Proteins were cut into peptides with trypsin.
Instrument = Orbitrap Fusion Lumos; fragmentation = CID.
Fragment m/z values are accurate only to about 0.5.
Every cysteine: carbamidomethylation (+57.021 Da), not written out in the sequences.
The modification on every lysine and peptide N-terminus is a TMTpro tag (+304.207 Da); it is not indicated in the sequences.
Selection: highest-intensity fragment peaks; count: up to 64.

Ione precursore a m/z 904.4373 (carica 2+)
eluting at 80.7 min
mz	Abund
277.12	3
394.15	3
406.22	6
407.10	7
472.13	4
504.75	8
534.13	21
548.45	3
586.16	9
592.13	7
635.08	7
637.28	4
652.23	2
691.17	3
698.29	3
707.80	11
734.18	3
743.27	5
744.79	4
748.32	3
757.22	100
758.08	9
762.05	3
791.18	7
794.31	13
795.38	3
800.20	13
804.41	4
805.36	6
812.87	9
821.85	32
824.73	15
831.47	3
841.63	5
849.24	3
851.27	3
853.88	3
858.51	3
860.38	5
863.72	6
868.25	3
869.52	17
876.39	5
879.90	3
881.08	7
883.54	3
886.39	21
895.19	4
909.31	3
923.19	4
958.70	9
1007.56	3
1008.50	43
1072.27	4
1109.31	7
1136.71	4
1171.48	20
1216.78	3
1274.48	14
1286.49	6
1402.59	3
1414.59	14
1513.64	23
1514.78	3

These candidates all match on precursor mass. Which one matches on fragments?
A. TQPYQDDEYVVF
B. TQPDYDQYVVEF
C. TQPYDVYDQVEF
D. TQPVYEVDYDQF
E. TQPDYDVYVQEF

C

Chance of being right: 99%
Fragment ions: 394.15: y3, 637.28: y5, 800.20: y6, 1274.48: y10, 1402.59: y11, 406.22: b1, 534.13: b2, 794.31: b4, 909.31: b5, 1008.50: b6, 1171.48: b7, 1286.49: b8, 1414.59: b9, 1513.64: b10, 277.12: y2-H2O, 795.38: b4 M+1, 1514.78: b10 M+1